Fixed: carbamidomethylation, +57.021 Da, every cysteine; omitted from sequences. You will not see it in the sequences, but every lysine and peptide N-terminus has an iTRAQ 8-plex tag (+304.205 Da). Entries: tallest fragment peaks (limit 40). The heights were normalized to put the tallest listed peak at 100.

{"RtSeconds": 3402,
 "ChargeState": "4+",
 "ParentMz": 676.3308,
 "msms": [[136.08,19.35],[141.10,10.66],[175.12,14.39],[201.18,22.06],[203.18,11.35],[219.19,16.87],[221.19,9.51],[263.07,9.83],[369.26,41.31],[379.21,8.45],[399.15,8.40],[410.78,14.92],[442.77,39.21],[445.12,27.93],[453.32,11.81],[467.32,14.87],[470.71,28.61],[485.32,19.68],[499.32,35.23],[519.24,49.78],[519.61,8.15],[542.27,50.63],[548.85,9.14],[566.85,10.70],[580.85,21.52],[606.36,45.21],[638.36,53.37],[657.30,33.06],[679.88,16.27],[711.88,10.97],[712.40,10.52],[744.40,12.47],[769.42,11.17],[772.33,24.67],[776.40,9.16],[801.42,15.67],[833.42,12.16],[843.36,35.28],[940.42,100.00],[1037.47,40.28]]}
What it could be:
- KM[Oxidation]LYDM[Oxidation]ENPPADDYFGR 99%
PTMs: oxidation on M2 and oxidation on M6
Chemical formula: C105[13C]14H180N28[15N]2O37S2
Precursor error: -1.4 ppm
Share of listed intensity explained: 68%
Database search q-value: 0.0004
Protein match: Lipoma-preferred partner homolog (Lpp, Q5XI07)
Neutral mass: 2701.294 Da
Order taken from the database: F15-G16
Explained peaks: 136.08 = imm Y | 175.12 = y(1)+ | 263.07 = int DM[Oxidation] | 369.26 = b(1)++ | 379.21 = y(3)+ | 399.15 = int PADD | 442.77 = b(2)++ | 470.71 = y(8)++ | 499.32 = b(3)++ | 519.24 = y(9)++ | 542.27 = y(4)+ | 580.85 = b(4)++ | 638.36 = b(5)++ | 657.30 = y(5)+ | 711.88 = b(6)++ | 772.33 = y(6)+ | 776.40 = b(7)++ | 833.42 = b(8)++ | 843.36 = y(7)+ | 940.42 = y(8)+ | 1037.47 = y(9)+

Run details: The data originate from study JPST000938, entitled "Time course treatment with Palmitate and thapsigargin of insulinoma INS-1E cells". The specimen is from Rattus rattus. Sample details: material: INS-1E insulinoma cells; strain: INS-1E. Protease used: trypsin. The measurements used LTQ Orbitrap Velos as the mass spectrometer and HCD for fragmentation.